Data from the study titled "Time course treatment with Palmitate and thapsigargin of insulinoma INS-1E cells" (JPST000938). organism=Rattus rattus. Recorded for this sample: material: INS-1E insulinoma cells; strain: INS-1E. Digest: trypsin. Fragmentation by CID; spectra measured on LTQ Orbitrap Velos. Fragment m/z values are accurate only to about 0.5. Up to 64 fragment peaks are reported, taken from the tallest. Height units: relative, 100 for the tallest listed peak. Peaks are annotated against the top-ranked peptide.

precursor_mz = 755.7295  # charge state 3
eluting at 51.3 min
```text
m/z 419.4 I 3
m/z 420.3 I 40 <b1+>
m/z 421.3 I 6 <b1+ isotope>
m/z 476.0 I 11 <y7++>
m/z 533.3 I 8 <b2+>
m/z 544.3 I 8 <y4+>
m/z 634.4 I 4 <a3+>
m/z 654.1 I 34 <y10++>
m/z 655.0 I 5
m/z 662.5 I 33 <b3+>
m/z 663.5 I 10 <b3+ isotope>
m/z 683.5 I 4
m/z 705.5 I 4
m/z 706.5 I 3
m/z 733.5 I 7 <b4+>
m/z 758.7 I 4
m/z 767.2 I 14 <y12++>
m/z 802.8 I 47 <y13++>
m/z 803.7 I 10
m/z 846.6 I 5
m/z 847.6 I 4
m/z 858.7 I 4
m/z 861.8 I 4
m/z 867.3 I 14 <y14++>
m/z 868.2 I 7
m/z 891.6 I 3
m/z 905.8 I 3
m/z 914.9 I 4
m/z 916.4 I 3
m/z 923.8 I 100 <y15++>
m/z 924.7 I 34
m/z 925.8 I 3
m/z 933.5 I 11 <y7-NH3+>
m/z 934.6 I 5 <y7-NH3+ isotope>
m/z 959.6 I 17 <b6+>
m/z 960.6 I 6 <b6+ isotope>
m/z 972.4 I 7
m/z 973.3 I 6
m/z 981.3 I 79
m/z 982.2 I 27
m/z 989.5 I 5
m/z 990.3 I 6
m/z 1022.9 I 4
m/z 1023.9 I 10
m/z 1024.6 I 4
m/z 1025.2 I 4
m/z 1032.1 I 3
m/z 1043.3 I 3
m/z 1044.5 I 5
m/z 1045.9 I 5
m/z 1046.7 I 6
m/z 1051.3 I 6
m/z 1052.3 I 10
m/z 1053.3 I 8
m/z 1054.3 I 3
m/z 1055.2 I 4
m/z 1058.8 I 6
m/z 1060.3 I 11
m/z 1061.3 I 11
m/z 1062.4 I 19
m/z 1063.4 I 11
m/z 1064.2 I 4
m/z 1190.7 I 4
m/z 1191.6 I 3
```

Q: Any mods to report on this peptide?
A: Yes. To be listed: an iTRAQ 8-plex tag on the N-terminus.

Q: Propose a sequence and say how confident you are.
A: [iTRAQ8plex]-DLEAPEVQESYRQQLR (prob. 99%)